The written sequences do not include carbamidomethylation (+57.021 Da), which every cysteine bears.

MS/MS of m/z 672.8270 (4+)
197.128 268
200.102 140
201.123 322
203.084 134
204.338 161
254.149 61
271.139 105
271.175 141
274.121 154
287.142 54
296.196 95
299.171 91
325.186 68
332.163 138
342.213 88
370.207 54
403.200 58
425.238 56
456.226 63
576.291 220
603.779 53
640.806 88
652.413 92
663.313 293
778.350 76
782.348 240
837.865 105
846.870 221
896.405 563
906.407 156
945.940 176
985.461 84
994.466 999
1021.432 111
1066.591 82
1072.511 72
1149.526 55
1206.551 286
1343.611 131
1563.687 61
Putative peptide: SIMAAAGVPVVEGYHGKDQSDQCLR
Probability: 0.99
Close rivals: -
PTMs: only the fixed ones
Formula: C113H182N34O38S2
Bonds covered: 16 of 24
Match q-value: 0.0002
Order taken from the database: S1-I2, G7-V8, G13-Y14, S20-D21, Q22-R25
Marked peaks: {"internal VP": 197.128, "internal AAG": 200.102, "b2": 201.123, "internal MA": 203.084, "internal GVP": 254.149, "internal AAAG": 271.139, "y2-NH3": 271.175, "internal CL": 274.121, "internal VPV": 296.196, "internal AAGV": 299.171, "internal AGVP": 325.186, "b3": 332.163, "b4": 403.200, "internal PVVE": 425.238, "b5-H2O": 456.226, "y4": 576.291, "y10^2": 603.779, "y17^3": 663.313, "y6": 778.350, "y13^2": 782.348, "y14-H2O^2": 837.865, "y14^2": 846.870, "y15^2": 896.405, "y7": 906.407, "y16^2": 945.940, "y17-H2O^2": 985.461, "y17^2": 994.466, "y8": 1021.432, "y19^2": 1072.511, "y9": 1149.526, "y10": 1206.551, "y11": 1343.611, "y13": 1563.687}

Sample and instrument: Taxonomy: Mus musculus. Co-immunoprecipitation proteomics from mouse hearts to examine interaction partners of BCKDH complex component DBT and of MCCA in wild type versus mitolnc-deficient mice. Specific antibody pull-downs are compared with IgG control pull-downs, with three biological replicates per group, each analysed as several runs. Conditions of this sample: genotype: wild type; treatment: anti-MCCA antibody pull-down. Digestion enzyme: trypsin. Instrument and fragmentation method: Q Exactive, HCD.